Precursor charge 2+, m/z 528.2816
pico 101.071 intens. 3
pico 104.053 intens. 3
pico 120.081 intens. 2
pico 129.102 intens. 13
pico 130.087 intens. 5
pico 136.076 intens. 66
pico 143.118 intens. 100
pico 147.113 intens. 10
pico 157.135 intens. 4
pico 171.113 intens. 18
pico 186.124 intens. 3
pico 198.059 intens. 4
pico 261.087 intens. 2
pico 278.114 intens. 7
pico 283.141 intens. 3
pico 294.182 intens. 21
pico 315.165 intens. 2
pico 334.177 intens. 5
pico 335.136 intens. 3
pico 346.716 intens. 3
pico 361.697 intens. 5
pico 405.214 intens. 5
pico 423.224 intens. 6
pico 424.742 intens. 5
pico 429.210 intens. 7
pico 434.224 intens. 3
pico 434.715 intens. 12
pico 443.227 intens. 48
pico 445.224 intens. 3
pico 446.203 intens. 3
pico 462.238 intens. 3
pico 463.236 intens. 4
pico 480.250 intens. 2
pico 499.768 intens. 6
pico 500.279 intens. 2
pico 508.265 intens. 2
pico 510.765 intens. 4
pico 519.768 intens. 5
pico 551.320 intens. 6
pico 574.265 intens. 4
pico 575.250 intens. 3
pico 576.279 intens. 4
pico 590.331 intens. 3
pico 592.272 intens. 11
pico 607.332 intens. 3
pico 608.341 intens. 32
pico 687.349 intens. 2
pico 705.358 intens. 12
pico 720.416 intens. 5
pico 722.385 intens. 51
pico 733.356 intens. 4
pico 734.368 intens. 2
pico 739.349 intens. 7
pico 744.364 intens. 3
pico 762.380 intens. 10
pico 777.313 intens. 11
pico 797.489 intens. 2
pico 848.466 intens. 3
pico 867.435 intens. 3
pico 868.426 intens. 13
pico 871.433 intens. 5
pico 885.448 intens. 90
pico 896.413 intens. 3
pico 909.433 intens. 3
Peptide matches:
* GIYNGKEFK (99%)
PTMs: none
Elemental formula: C49H74N12O14
Calculated monoisotopic mass: 1054.5447 Da
Precursor error: +3.7 ppm
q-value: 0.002
Protein: Small ribosomal subunit protein uS19 (rps19, Q6LX07)
Position in protein: 111-119
Neutral mass: 1054.549 Da
Cleavage: one end was not made by the enzyme
Residues whose order the peaks leave open: none
Interpreted peaks:
143.118: a2
885.448: y7
136.076: immonium Y
722.385: y6
443.227: y7 2+
608.341: y5
294.182: y2
171.113: b2
868.426: y7-NH3
129.102: y1-H2O
705.358: y6-NH3
434.715: y7-NH3 2+
147.113: y1
762.380: b7
278.114: YN internal
429.210: NGKE internal
499.768: y8 2+
423.224: y3
551.320: y4
130.087: y1-NH3
405.214: y3-H2O
361.697: y6 2+
334.177: b3
519.768: prec-NH3 2+
867.435: y7-H2O
590.331: y5-H2O
462.238: GKEF internal
186.124: GK internal
434.224: y7-H2O 2+
744.364: b7-H2O
335.136: YNG internal
120.081: immonium F
315.165: GKE internal

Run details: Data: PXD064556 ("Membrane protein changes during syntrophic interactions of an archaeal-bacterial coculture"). The study's record names Nitratidesulfovibrio vulgaris str. Hildenborough and Methanococcus maripaludis S2. Conditions of this sample: treatment: monoculture; material: whole cells; medium: CCMA medium, anaerobic, 37 °C; time: stationary phase. Proteins were digested with trypsin. Which instrument and fragmentation? Orbitrap Exploris 480 and HCD.